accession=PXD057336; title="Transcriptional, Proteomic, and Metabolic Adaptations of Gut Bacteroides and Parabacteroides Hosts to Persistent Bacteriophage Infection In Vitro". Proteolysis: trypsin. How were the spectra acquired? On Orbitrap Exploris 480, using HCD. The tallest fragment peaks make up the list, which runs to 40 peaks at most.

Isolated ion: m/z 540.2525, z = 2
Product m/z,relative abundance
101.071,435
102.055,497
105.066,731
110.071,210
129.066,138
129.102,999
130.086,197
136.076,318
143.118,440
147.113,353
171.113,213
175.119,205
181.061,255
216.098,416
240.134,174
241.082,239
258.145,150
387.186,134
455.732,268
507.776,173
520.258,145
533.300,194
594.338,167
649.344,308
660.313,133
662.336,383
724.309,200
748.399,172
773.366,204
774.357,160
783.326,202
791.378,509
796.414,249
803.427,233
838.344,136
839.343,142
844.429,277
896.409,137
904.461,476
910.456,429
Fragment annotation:
- y1 +R, 175.12
- y4 +TM[+15.9949]P, 520.26
- y6 +GM[+15.9949], 724.31
- y7 +N, 838.34
- b2 +AG, 129.07
- y6-CH4SO, 660.31
- y7-CH4SO, 774.36
- a2, 101.07
- y7 isotope, 839.34
Putative peptide: AGLNGM[+15.9949]TM[+15.9949]PR
P(correct): 0.90
Modified residues: oxidation on M6 and oxidation on M8; Elemental formula: C42H74N14O15S2; Calculated monoisotopic mass: 1078.4900 Da; Mass error: +0.5 ppm; Matched intensity: 15%; Cleavages seen: 5 of 9; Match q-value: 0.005